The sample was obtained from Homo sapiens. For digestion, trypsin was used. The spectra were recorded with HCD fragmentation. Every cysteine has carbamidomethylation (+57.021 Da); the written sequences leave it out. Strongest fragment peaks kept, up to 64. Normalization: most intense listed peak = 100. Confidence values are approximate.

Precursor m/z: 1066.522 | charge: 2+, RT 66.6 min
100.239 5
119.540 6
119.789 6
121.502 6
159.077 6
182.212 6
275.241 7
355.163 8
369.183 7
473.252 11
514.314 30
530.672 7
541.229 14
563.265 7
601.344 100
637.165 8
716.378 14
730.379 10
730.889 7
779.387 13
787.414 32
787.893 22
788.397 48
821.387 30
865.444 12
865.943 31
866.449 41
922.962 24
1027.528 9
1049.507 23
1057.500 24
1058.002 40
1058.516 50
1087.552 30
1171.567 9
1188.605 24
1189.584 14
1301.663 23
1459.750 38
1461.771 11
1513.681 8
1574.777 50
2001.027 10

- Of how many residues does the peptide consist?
  Number of residues: 21.

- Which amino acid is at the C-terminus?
  Lysine, written K.

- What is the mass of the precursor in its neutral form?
  2131.029 Da, obtained as 2 × (m/z − 1.00728).

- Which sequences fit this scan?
  * GTENGVN[+0.9840]GTLTSNVADSPRNK - secure, 99%

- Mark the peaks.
  514.314 (y4); 601.344 (y5 +S); 716.378 (y6 +D); 787.414 (y7 +A); 1087.552 (y10 +SNV); 1188.605 (y11 +T); 1301.663 (y12 +L); 1459.750 (y14 +GT); 730.379 (y14++); 1574.777 (y15 +N[+0.9840]); 787.893 (y15++); 865.943 (y17++ +GV); 922.962 (y18++ +N); 159.077 (b2 +GT); 1171.567 (y11-NH3); 779.387 (y15-NH3++); 541.229 (b6-NH3); 1513.681 (b16-H2O); 1057.500 (precursor-H2O++); 1058.002 (precursor-NH3++); 866.449 (y17++ M+1)

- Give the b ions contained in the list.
  b2.

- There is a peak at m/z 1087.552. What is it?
  The peak at m/z 1087.552 comes from y10, that is, the last 10 residues (SNVADSPRNK), charge 1+.

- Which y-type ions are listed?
  y4, y5, y6, y7, y10, y11, y12, y14, y15, y17 and y18.